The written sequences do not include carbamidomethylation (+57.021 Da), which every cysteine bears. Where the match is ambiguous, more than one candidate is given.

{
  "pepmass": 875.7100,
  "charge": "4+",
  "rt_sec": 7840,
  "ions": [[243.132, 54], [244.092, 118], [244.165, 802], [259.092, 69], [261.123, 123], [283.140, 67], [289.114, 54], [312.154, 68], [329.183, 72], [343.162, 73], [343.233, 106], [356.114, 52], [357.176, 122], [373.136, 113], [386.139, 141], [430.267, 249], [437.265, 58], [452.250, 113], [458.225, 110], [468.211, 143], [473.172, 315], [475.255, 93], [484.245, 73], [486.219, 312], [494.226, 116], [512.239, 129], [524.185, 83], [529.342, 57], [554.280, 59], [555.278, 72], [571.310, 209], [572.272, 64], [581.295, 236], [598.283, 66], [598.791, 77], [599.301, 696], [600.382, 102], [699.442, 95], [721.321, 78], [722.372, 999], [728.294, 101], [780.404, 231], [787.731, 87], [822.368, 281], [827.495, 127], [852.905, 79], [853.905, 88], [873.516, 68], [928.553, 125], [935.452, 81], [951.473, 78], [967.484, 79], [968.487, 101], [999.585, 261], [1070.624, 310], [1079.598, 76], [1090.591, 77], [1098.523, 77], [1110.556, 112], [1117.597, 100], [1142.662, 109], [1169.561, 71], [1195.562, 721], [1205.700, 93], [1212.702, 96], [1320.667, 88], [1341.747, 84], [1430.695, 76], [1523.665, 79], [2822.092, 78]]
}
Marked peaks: b3 244.09; y2 244.17; internal LSQ 329.18; internal EAAA 343.16; y3 343.23; internal NLE 357.18; b4 373.14; y4 430.27; a5 458.23; b5-H2O 468.21; b5 486.22; internal PPEST 512.24; y5 529.34; a6 571.31; b6-H2O 581.30; b6 599.30; y6 600.38; y7 699.44; y8 827.50; y9 928.55; y10 999.59; y11 1070.62; y22²⁺ 1090.59; y13 1212.70; b13 1320.67; y14 1341.75
Ranked matches:
#1 GGEELLPPESTPIPAN[Deamidated]LSQNLEAAAATQVAVSVPK (35%)
#2 GGEELLPPESTPIPANLSQN[Deamidated]LEAAAATQVAVSVPK (30%)
#3 GGEELLPPESTPIPANLSQ[Deamidated]NLEAAAATQVAVSVPK (20%)
#4 GGEELLPPESTPIPANLSQNLEAAAATQVAVSVPK with an M+1 precursor (5%)
Species: Homo sapiens | Neutral mass: 3498.811 Da

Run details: Organism of origin: Homo sapiens. Conditions of this sample: material: erythroid cells differentiated from umbilical cord blood; fraction: SCX fraction 4; method: label-free, Q Exactive. Peptides were generated by digestion with trypsin. Method used for fragmentation: HCD.